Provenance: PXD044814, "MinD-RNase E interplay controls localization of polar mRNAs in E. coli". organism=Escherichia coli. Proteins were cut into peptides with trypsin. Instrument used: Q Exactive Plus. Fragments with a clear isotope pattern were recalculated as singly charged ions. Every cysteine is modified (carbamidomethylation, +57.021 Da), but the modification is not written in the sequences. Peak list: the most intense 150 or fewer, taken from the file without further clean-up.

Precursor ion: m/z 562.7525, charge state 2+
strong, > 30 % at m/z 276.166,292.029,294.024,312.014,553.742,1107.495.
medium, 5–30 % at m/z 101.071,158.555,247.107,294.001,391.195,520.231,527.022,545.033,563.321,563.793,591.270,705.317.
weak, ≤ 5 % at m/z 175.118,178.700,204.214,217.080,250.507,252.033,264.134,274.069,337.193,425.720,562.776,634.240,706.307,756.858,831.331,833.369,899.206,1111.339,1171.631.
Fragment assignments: a1 (101.071), y1 (175.118), a2 (264.134), y2 (276.166), y3 (391.195), y4 (520.231), p-H2O²⁺ (553.742), y5 (591.270), y6 (705.317), b7-H2O (831.331), y7 (833.369)
Candidate sequences:
1) QYQNAEDTR | 99%
PTMs: none
Calculated mass: 1123.4894 Da
Precursor mass error: +0.9 ppm
Explained intensity: 24%
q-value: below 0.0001
Protein match: NADH-quinone oxidoreductase subunit G (nuoG, Q8XCX2)
Order not shown by the fragments: Q1-Y2